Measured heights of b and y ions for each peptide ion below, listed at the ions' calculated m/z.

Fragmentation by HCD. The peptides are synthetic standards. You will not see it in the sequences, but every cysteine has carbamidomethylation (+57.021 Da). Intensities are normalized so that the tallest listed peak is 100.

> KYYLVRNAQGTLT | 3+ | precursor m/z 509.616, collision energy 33
<mz>120.0655</mz><i>100</i> = y1
<mz>647.8488</mz><i>22</i> = b11++
<mz>233.1496</mz><i>16</i> = y2
<mz>597.3250</mz><i>13</i> = b10++
<mz>568.8142</mz><i>10</i> = b9++
<mz>504.7849</mz><i>8</i> = b8++
<mz>292.1656</mz><i>8</i> = b2
<mz>568.3130</mz><i>4</i> = b4
<mz>455.2289</mz><i>3</i> = b3
<mz>704.3908</mz><i>3</i> = b12++
<mz>1008.5625</mz><i>2</i> = b8
<mz>469.2664</mz><i>2</i> = b7++
<mz>412.2449</mz><i>1</i> = b6++
<mz>391.2187</mz><i>1</i> = y4
<mz>959.5269</mz><i>1</i> = y9
<mz>823.4825</mz><i>1</i> = b6
<mz>667.3813</mz><i>1</i> = b5
<mz>590.3144</mz><i>1</i> = y6
<mz>618.3408</mz><i>1</i> = y11++
<mz>937.5254</mz><i>1</i> = b7
<mz>480.2671</mz><i>1</i> = y9++
<mz>1136.6211</mz><i>1</i> = b9
<mz>334.1943</mz><i>1</i> = b5++
<mz>334.1973</mz><i>1</i> = y3

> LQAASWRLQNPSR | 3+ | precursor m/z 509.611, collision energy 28
<mz>643.3416</mz><i>100</i> = y11++
<mz>607.8231</mz><i>18</i> = y10++
<mz>707.3709</mz><i>15</i> = y12++
<mz>242.1499</mz><i>11</i> = b2
<mz>572.3045</mz><i>8</i> = y9++
<mz>528.7885</mz><i>4</i> = y8++
<mz>313.1870</mz><i>2</i> = b3
<mz>435.7488</mz><i>1</i> = y7++
<mz>175.1190</mz><i>1</i> = y1
<mz>359.2037</mz><i>1</i> = y3
<mz>473.2467</mz><i>1</i> = y4
<mz>714.3893</mz><i>1</i> = y6
<mz>601.3052</mz><i>1</i> = y5
<mz>301.1562</mz><i>1</i> = y5++
<mz>384.2242</mz><i>1</i> = b4
<mz>813.4366</mz><i>1</i> = b7
<mz>657.3355</mz><i>1</i> = b6
<mz>180.1055</mz><i>1</i> = y3++
<mz>407.2219</mz><i>1</i> = b7++
<mz>262.1510</mz><i>1</i> = y2

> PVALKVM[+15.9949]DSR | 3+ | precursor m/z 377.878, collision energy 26
<mz>468.2526</mz><i>100</i> = y8++
<mz>517.7868</mz><i>62</i> = y9++
<mz>262.1510</mz><i>54</i> = y2
<mz>376.1920</mz><i>39</i> = y6++
<mz>623.2817</mz><i>28</i> = y5
<mz>432.7340</mz><i>26</i> = y7++
<mz>197.1284</mz><i>19</i> = b2
<mz>751.3767</mz><i>16</i> = y6
<mz>524.2133</mz><i>16</i> = y4
<mz>268.1656</mz><i>7</i> = b3
<mz>377.1779</mz><i>6</i> = y3
<mz>864.4608</mz><i>3</i> = y7
<mz>435.7413</mz><i>3</i> = b8++
<mz>381.2496</mz><i>3</i> = b4
<mz>304.7101</mz><i>2</i> = b6++
<mz>312.1445</mz><i>2</i> = y5++
<mz>175.1190</mz><i>2</i> = y1
<mz>509.3446</mz><i>1</i> = b5
<mz>935.4979</mz><i>1</i> = y8
<mz>255.1759</mz><i>1</i> = b5++
<mz>262.6103</mz><i>1</i> = y4++

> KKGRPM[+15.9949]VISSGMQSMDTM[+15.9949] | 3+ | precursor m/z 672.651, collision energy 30
<mz>166.0532</mz><i>100</i> = y1
<mz>129.1022</mz><i>44</i> = b2++
<mz>267.1009</mz><i>23</i> = y2
<mz>875.4258</mz><i>18</i> = b16++
<mz>708.8762</mz><i>14</i> = b13++
<mz>644.8469</mz><i>11</i> = b12++
<mz>925.9497</mz><i>9</i> = b17++
<mz>752.3922</mz><i>9</i> = b14++
<mz>382.1279</mz><i>6</i> = y3
<mz>817.9124</mz><i>6</i> = b15++
<mz>579.3266</mz><i>6</i> = b11++
<mz>257.1972</mz><i>3</i> = b2

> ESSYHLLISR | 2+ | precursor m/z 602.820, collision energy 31
<mz>601.4032</mz><i>100</i> = y5
<mz>488.3191</mz><i>74</i> = y4
<mz>738.4621</mz><i>71</i> = y6
<mz>369.7347</mz><i>62</i> = y6++
<mz>538.2984</mz><i>32</i> = y9++
<mz>375.2350</mz><i>30</i> = y3
<mz>262.1510</mz><i>25</i> = y2
<mz>494.7823</mz><i>25</i> = y8++
<mz>604.2361</mz><i>17</i> = b5
<mz>451.2664</mz><i>17</i> = y7++
<mz>988.5574</mz><i>14</i> = y8
<mz>175.1190</mz><i>14</i> = y1
<mz>901.5254</mz><i>14</i> = y7
<mz>717.3203</mz><i>12</i> = b6
<mz>304.1139</mz><i>9</i> = b3
<mz>830.4043</mz><i>7</i> = b7
<mz>217.0819</mz><i>5</i> = b2
<mz>943.4883</mz><i>3</i> = b8
<mz>1075.5895</mz><i>3</i> = y9
<mz>467.1772</mz><i>1</i> = b4
<mz>1030.5204</mz><i>1</i> = b9

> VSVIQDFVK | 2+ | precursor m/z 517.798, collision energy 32
<mz>749.4192</mz><i>100</i> = y6
<mz>935.5197</mz><i>74</i> = y8
<mz>636.3351</mz><i>64</i> = y5
<mz>848.4876</mz><i>60</i> = y7
<mz>187.1077</mz><i>60</i> = b2
<mz>508.2766</mz><i>28</i> = y4
<mz>393.2496</mz><i>21</i> = y3
<mz>147.1128</mz><i>18</i> = y1
<mz>246.1812</mz><i>12</i> = y2
<mz>286.1761</mz><i>11</i> = b3
<mz>375.2133</mz><i>10</i> = y6++
<mz>424.7475</mz><i>3</i> = y7++
<mz>399.2602</mz><i>3</i> = b4
<mz>789.4141</mz><i>2</i> = b7
<mz>642.3457</mz><i>1</i> = b6

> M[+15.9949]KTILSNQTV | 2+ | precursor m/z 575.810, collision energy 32
<mz>219.1339</mz><i>100</i> = y2
<mz>603.3535</mz><i>72</i> = b5
<mz>276.1376</mz><i>65</i> = b2
<mz>490.2694</mz><i>52</i> = b4
<mz>804.4284</mz><i>38</i> = b7
<mz>690.3855</mz><i>37</i> = b6
<mz>402.7178</mz><i>35</i> = b7++
<mz>377.1853</mz><i>34</i> = b3
<mz>118.0863</mz><i>27</i> = y1
<mz>932.4870</mz><i>27</i> = b8
<mz>466.7471</mz><i>26</i> = b8++
<mz>517.2710</mz><i>13</i> = b9++
<mz>347.1925</mz><i>9</i> = y3
<mz>461.2354</mz><i>4</i> = y4
<mz>345.6964</mz><i>3</i> = b6++
<mz>1033.5347</mz><i>3</i> = b9
<mz>302.1804</mz><i>2</i> = b5++
<mz>548.2675</mz><i>2</i> = y5
<mz>661.3515</mz><i>2</i> = y6

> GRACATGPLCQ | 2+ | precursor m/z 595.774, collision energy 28
<mz>884.4407</mz><i>100</i> = b9
<mz>307.1071</mz><i>74</i> = y2
<mz>147.0764</mz><i>49</i> = y1
<mz>674.3039</mz><i>38</i> = b7
<mz>1044.4713</mz><i>37</i> = b10
<mz>617.2824</mz><i>21</i> = b6
<mz>517.2439</mz><i>17</i> = y4
<mz>516.2347</mz><i>16</i> = b5
<mz>386.1819</mz><i>12</i> = b8++
<mz>442.7240</mz><i>11</i> = b9++
<mz>675.3130</mz><i>9</i> = y6
<mz>522.7393</mz><i>8</i> = b10++
<mz>746.3502</mz><i>5</i> = y7
<mz>771.3566</mz><i>4</i> = b8
<mz>445.1976</mz><i>3</i> = b4

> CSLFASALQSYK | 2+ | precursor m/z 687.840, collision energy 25
<mz>867.4570</mz><i>100</i> = y8
<mz>1014.5255</mz><i>94</i> = y9
<mz>361.1540</mz><i>73</i> = b3
<mz>796.4199</mz><i>67</i> = y7
<mz>248.0699</mz><i>46</i> = b2
<mz>1127.6095</mz><i>38</i> = y10
<mz>508.2224</mz><i>20</i> = b4
<mz>709.3879</mz><i>19</i> = y6
<mz>397.2082</mz><i>17</i> = y3
<mz>638.3508</mz><i>15</i> = y5
<mz>525.2667</mz><i>13</i> = y4
<mz>579.2595</mz><i>10</i> = b5
<mz>1214.6416</mz><i>7</i> = y11
<mz>147.1128</mz><i>6</i> = y1
<mz>310.1761</mz><i>5</i> = y2
<mz>850.4128</mz><i>4</i> = b8
<mz>737.3287</mz><i>3</i> = b7
<mz>666.2916</mz><i>3</i> = b6
<mz>978.4713</mz><i>3</i> = b9
<mz>564.3084</mz><i>2</i> = y10++
<mz>507.7664</mz><i>1</i> = y9++
<mz>1065.5034</mz><i>1</i> = b10
<mz>1228.5667</mz><i>1</i> = b11
<mz>607.8244</mz><i>1</i> = y11++

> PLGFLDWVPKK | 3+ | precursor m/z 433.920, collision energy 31
<mz>372.2605</mz><i>100</i> = y3
<mz>643.3450</mz><i>32</i> = b6
<mz>415.2340</mz><i>22</i> = b4
<mz>471.3289</mz><i>19</i> = y4
<mz>772.4352</mz><i>12</i> = y6
<mz>268.1656</mz><i>12</i> = b3
<mz>275.2078</mz><i>12</i> = y2
<mz>211.1441</mz><i>10</i> = b2
<mz>528.3181</mz><i>9</i> = b5
<mz>657.4083</mz><i>9</i> = y5
<mz>147.1128</mz><i>8</i> = y1
<mz>829.4243</mz><i>7</i> = b7
<mz>885.5193</mz><i>6</i> = y7
<mz>186.6339</mz><i>4</i> = y3++
<mz>545.3082</mz><i>4</i> = y9++
<mz>329.2078</mz><i>3</i> = y5++
<mz>443.2633</mz><i>2</i> = y7++
<mz>236.1681</mz><i>2</i> = y4++
<mz>601.8502</mz><i>2</i> = y10++
<mz>516.7975</mz><i>2</i> = y8++
<mz>386.7213</mz><i>2</i> = y6++
<mz>1089.6091</mz><i>1</i> = y9

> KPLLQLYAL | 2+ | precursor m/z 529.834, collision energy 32
<mz>693.4658</mz><i>100</i> = b6
<mz>856.5291</mz><i>70</i> = b7
<mz>132.1019</mz><i>63</i> = y1
<mz>203.1390</mz><i>50</i> = y2
<mz>927.5662</mz><i>41</i> = b8
<mz>580.3817</mz><i>37</i> = b5
<mz>290.6945</mz><i>11</i> = b5++
<mz>339.2391</mz><i>8</i> = b3
<mz>452.3231</mz><i>8</i> = b4
<mz>347.2365</mz><i>7</i> = b6++
<mz>226.1550</mz><i>5</i> = b2
<mz>366.2024</mz><i>3</i> = y3
<mz>428.7682</mz><i>1</i> = b7++
<mz>464.2867</mz><i>1</i> = b8++